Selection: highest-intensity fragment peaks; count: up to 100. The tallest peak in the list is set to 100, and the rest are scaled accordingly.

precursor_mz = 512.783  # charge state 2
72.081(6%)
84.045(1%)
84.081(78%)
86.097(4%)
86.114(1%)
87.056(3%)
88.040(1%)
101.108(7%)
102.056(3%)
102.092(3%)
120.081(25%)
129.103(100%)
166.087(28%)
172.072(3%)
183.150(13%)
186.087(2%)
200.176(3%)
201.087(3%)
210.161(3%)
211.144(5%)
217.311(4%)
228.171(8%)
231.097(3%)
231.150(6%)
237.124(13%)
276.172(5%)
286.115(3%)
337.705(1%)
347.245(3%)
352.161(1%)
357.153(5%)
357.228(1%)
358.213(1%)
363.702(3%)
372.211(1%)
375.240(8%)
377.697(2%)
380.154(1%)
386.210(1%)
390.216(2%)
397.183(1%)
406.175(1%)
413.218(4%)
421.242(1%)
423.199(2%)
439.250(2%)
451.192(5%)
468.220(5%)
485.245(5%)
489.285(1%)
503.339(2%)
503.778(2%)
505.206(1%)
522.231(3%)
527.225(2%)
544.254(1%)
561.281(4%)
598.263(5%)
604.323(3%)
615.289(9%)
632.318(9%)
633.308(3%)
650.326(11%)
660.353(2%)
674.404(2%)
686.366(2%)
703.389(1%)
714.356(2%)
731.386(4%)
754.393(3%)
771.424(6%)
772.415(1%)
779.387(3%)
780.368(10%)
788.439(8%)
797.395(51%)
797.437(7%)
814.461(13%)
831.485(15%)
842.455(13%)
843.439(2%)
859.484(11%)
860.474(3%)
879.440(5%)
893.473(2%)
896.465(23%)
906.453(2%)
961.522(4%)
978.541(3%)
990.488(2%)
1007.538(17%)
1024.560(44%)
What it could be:
#1 KVFKNGNAF [0.99]
Modifications: none | Theoretical neutral mass: 1023.5502 Da | Explained intensity: 58% | Bond coverage: 7 of 8 | Source protein: Pogo transposable element with ZNF domain (POGZ, Q7Z3K3) | Stretches of unproven order: N5-G6
Peaks accounted for:
y1: 166.087
y2: 237.124
y5: 522.231
y6: 650.326
y7: 797.395
y8: 896.465
b2: 228.171
b3: 375.240
b4: 503.339
b6: 674.404
b6 2+: 337.705
b7: 788.439
b8: 859.484
y5-NH3: 505.206
y7-NH3: 780.368
y8-NH3: 879.440
b2-H2O: 210.161
b2-NH3: 211.144
b3-H2O: 357.228
b3-NH3: 358.213
b7-NH3 2+: 386.210
b8-NH3: 842.455
b8-H2O 2+: 421.242
a1: 101.108
a2: 200.176
a3: 347.245
a8: 831.485
parent-H2O 2+: 503.778
parent: 1024.560
int NGN: 286.115
int NGNA: 357.153
int FKN: 390.216
int VFKN: 489.285
immonium V: 72.081
immonium K-NH3: 84.081
immonium N: 87.056
immonium F: 120.081

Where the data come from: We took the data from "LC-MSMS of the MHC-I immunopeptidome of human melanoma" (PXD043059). Species: Homo sapiens. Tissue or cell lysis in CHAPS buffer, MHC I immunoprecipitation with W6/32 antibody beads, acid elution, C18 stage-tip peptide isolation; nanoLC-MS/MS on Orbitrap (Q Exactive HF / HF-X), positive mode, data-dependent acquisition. Recorded for this sample: extract: MHC class I immunoprecipitated peptides. No digest: the peptides were measured without adding a protease.